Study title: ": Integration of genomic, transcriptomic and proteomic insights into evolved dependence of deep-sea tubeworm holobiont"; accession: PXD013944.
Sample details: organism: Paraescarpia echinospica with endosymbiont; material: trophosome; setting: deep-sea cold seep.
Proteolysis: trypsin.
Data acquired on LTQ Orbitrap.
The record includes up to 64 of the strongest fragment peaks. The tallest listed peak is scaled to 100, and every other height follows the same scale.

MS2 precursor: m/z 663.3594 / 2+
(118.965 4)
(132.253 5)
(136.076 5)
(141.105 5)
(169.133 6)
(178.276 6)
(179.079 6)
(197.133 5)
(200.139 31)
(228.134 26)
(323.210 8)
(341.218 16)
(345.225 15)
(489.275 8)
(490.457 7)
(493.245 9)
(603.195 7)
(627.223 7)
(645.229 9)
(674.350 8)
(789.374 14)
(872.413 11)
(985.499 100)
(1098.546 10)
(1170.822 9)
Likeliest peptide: NLLPVDDVDGRL, probability 90%
Molecular formula: C57H96N16O20; Precursor mass error: +4.2 ppm; Explained intensity: 67%; Bond coverage: 5 of 11; Neutral mass: 1324.704 Da; Stretches of unproven order: N1-L2, P4-V5, D7-D9, G10-L12
Assignments:
ion	m/z
a2	200.139
b2	228.134
b3-H2O	323.210
b3	341.218
y3	345.225
y9^2+	493.245
y6	674.350
y7	789.374
y9	985.499